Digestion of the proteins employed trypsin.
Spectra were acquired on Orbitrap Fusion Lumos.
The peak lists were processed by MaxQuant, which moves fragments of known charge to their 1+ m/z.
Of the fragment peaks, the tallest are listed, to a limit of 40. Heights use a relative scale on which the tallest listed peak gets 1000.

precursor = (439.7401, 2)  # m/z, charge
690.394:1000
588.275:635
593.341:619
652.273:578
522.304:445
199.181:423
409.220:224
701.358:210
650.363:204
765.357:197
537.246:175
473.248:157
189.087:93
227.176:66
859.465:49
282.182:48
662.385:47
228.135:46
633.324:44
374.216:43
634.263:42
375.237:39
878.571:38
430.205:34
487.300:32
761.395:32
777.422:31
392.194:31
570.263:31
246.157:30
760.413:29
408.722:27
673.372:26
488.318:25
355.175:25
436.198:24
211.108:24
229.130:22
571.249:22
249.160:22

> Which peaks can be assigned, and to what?
246.157 = y2 | 409.220 = y3 | 522.304 = y4 | 593.341 = y5 | 690.394 = y6 | 777.422 = y7 | 189.087 = b2 | 633.324 = b6 | 229.130 = y2-NH3 | 392.194 = y3-NH3 | 673.372 = y6-NH3 | 282.182 = internal-PAI

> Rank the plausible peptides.
TSPAIYAR
Probability correct: 99%

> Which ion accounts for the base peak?
The annotation at m/z 690.394 is y6, which stands for the last 6 residues (PAIYAR), charge 1+.